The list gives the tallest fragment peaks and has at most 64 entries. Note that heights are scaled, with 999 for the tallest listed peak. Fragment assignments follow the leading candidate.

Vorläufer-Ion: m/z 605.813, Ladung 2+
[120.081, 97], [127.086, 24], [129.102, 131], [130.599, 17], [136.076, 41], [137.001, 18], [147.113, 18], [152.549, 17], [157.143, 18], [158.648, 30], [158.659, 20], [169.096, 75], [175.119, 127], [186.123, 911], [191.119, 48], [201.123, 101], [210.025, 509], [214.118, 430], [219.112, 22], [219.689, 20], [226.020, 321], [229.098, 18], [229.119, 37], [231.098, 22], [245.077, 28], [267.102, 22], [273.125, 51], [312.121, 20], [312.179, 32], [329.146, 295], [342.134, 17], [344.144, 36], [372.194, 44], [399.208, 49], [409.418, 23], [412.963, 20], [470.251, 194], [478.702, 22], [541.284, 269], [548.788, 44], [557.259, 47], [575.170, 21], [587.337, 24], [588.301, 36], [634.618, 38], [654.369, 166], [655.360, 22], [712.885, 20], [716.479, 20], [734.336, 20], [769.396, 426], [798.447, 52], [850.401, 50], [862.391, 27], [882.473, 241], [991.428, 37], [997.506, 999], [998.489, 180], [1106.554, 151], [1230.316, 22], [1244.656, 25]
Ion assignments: {"y1+ +R": 175.12, "y2+ +H": 312.18, "y3+ +S": 399.21, "y4+ +A": 470.25, "y5+ +A": 541.28, "y6+ +L": 654.37, "y7+ +D": 769.40, "y8+ +L": 882.47, "y9+ +D": 997.51, "y10++ +V": 548.79, "b2+ +NV": 214.12, "b3+ +D": 329.15, "b5+ +LD": 557.26, "b3-NH3+": 312.12, "a2+": 186.12, "int(DL-CO)": 201.12, "int(DL)": 229.12, "int(DLD)": 344.14}
Interpretation: NVDLDLAASHR 99%
Molecular formula: C50H83N17O18
Calculated monoisotopic mass: 1209.6102 Da
Bonds covered: 10 of 10
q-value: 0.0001

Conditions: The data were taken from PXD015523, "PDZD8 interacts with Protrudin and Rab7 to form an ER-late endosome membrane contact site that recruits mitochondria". Species sampled: Homo sapiens. The study identifies interaction partners of the ER protein PDZD8 and of Protrudin (ZFYVE27) to characterise an ER–late endosome membrane contact site. Endogenous proteins were immunoprecipitated from crosslinked HCT116 cells with anti-PDZD8 or anti-Protrudin antibodies, or without antibody as control, in three biological replicates each, and analysed by label-free mass spectrometry. The sample: strain: HCT116; material: cells; treatment: DSP crosslinking; extract: immunoprecipitation, on-bead tryptic digest. Proteolysis was carried out with trypsin. Analysis was carried out on Q Exactive Plus. The peak lists were processed by MaxQuant, which moves fragments of known charge to their 1+ m/z.